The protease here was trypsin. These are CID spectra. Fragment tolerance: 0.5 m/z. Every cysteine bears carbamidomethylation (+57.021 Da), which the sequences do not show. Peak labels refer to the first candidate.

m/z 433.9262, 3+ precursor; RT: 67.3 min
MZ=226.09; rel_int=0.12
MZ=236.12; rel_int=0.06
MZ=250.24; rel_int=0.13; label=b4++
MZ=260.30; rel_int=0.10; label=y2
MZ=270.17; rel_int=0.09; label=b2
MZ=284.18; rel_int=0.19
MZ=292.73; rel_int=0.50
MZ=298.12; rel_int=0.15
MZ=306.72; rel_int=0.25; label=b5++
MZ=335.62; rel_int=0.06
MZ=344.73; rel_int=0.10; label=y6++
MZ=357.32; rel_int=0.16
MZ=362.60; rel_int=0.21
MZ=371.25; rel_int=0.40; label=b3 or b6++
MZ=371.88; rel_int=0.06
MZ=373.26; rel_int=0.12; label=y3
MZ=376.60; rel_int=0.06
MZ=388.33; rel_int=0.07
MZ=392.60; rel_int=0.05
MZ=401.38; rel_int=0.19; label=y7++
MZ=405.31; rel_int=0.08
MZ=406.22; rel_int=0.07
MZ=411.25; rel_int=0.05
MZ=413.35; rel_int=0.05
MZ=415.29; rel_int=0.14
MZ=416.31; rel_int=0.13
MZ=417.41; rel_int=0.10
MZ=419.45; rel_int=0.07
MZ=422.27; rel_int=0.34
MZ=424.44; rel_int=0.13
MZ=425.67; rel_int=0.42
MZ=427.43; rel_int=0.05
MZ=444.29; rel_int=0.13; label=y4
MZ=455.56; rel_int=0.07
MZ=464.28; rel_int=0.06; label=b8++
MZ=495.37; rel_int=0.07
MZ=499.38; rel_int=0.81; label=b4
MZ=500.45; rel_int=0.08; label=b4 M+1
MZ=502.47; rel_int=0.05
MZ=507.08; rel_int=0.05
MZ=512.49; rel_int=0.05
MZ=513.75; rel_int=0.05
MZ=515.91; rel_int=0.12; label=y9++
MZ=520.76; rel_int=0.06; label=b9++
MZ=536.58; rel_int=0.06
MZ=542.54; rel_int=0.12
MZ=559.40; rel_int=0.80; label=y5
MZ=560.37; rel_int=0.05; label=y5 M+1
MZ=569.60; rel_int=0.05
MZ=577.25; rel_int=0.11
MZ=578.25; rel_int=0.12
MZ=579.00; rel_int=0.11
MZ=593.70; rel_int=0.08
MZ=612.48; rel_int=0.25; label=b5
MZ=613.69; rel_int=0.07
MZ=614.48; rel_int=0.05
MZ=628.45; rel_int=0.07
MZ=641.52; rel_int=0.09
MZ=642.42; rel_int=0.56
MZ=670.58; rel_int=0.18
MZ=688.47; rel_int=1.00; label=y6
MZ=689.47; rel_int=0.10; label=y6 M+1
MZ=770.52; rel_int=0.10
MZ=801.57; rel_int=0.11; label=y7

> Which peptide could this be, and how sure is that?
* LRTQIEDALIK: 99%

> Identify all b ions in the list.
b2, b4, b5, b8 and b9.

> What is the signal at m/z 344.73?
At m/z 344.73 the ion is y6++, which denotes the last 6 residues (EDALIK), charge 2+.

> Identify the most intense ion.
m/z 688.47 is due to y6, that is, the last 6 residues (EDALIK), charge 1+.

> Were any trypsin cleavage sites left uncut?
Missed sites: 1, after R2.